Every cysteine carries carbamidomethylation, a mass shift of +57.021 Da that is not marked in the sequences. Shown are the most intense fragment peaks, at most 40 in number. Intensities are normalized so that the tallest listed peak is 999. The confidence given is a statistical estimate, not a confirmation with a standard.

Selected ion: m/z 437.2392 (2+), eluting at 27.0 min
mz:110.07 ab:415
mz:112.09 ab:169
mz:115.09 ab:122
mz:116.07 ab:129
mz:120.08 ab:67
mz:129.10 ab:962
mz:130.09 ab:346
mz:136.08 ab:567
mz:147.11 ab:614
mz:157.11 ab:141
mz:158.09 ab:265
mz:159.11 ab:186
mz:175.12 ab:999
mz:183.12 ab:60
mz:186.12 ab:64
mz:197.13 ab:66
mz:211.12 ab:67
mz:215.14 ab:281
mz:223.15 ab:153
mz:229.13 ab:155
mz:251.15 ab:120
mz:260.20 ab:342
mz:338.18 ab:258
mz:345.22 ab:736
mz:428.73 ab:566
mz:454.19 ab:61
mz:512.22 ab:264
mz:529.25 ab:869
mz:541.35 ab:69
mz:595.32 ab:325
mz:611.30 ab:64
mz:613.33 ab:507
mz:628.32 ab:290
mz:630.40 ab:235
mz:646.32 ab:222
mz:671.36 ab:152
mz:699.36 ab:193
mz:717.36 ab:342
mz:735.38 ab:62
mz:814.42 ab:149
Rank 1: RAWDVAR 0.99
Elemental formula: C38H60N14O10 | Monoisotopic mass: 872.4617 Da | Explained intensity: 47% | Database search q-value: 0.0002 | Taxon: Homo sapiens | Neutral mass: 872.464 Da | Residues the ladder does not order: W3-D4
Marked peaks: 112.09 imm. R-NH3, 157.11 y1-H2O, 158.09 y1-NH3, 175.12 y1, 211.12 b2-NH3, 229.13 y2-NH3, 345.22 y3, 428.73 parent-NH3^2+, 512.22 b4-NH3, 529.25 b4, 611.30 b5-NH3, 628.32 b5, 646.32 y5, 671.36 a6, 699.36 b6, 717.36 y6

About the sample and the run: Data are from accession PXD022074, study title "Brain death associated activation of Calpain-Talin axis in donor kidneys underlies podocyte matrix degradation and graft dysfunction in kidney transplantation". The sample was obtained from Homo sapiens. The sample: run type: fraction series; material: kidney cortex biopsy, pooled; fraction: gel slice 15. enzyme=trypsin. The instrument was Q Exactive HF.